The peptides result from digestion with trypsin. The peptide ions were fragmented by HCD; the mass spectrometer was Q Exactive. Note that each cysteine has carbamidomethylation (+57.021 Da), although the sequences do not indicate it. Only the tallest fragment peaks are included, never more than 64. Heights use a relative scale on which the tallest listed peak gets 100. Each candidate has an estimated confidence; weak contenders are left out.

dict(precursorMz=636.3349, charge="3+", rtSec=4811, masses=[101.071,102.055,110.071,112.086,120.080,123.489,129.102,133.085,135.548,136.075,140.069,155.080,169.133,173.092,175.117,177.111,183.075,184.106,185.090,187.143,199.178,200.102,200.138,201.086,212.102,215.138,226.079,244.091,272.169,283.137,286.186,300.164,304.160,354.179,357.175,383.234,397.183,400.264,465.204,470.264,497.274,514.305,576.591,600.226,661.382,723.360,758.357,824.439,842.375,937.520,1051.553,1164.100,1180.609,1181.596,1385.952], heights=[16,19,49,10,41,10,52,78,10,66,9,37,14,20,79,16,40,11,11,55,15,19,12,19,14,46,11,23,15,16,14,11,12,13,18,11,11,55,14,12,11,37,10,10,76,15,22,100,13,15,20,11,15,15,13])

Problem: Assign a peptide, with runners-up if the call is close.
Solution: EAAQTLLENLYFNPKR
Posterior probability: 99%

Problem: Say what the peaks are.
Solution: 824.439 -> y6 | 175.117 -> y1 | 661.382 -> y5 | 136.075 -> imm(Y) | 400.264 -> y3 | 187.143 -> internal TL-CO | 215.138 -> internal TL | 120.080 -> imm(F) | 183.075 -> b2-H2O | 514.305 -> y4 | 244.091 -> internal EN | 173.092 -> a2 | 1051.553 -> y8 | 200.102 -> internal AQ | 102.055 -> a1 | 201.086 -> b2 | 357.175 -> internal LEN | 101.071 -> imm(Q) | 1180.609 -> y9 | 937.520 -> y7 | 286.186 -> y2-NH3 | 212.102 -> internal NP | 497.274 -> y4-NH3 | 226.079 -> internal EN-H2O | 184.106 -> internal NP-CO | 383.234 -> y3-NH3 | 112.086 -> imm(R-NH3)

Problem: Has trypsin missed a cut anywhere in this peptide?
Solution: Yes, 1: after K15.

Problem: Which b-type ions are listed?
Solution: b2.

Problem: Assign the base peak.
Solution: The peak at m/z 824.439 is the ion y6, which here means the last 6 residues (YFNPKR), charge 1+.

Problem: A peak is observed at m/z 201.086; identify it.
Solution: Peak m/z 201.086 -> b2: the first 2 residues (EA), charge 1+.